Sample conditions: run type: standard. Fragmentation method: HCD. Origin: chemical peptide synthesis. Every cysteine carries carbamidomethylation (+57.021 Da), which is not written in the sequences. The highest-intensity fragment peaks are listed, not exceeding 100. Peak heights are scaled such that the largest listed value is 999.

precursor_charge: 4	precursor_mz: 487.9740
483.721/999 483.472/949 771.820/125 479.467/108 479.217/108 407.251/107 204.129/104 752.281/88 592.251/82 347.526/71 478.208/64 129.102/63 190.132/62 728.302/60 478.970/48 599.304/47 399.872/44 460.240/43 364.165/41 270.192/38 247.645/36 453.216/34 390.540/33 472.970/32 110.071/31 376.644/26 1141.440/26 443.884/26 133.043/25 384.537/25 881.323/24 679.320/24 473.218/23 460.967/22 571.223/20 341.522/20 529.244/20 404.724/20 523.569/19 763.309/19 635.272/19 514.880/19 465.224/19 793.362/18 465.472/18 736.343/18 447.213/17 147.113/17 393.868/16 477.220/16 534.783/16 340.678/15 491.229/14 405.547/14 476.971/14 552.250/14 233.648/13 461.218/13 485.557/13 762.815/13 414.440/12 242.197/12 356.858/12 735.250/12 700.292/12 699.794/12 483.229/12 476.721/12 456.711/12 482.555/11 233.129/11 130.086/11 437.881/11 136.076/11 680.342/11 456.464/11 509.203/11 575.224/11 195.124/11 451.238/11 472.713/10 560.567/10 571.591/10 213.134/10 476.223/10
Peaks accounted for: {"110.071": "Imm-H", "129.102": "y1-H2O", "130.086": "y1-NH3", "133.043": "Imm-C(cam)", "136.076": "Imm-Y", "147.113": "y1", "195.124": "b3-H2O^2", "204.129": "b3^2", "242.197": "a2", "247.645": "b4^2", "270.192": "b2", "340.678": "b6^2", "356.858": "b9^3", "364.165": "y3", "376.644": "y6^2", "399.872": "b10^3", "404.724": "b7^2", "407.251": "b3", "453.216": "b11^3", "478.208": "y4", "483.472": "prec-H2O^4", "483.721": "prec-NH3^4", "491.229": "b12^3", "514.880": "y13^3", "529.244": "b13^3", "534.783": "b9^2", "560.567": "y14^3", "571.223": "y9^2", "575.224": "y5-NH3", "592.251": "y5", "599.304": "b10^2", "635.272": "y10^2", "679.320": "b11^2", "680.342": "b6", "699.794": "y11^2", "700.292": "y11^2 isotope", "728.302": "y12^2", "735.250": "y6-NH3", "736.343": "b12^2", "752.281": "y6", "762.815": "y13-H2O^2", "763.309": "y13-NH3^2", "771.820": "y13^2", "793.362": "b13^2", "881.323": "y7", "1141.440": "y9"}
Top candidate: RIHSGEKPYECNNCGK (99%)
Molecular formula: C79H125N27O27S2 | Backbone bonds with an ion: 12 of 15 | Observed mass: 1947.867 Da | Residues the ladder does not order: R1-I2, P8-Y9, C14-G15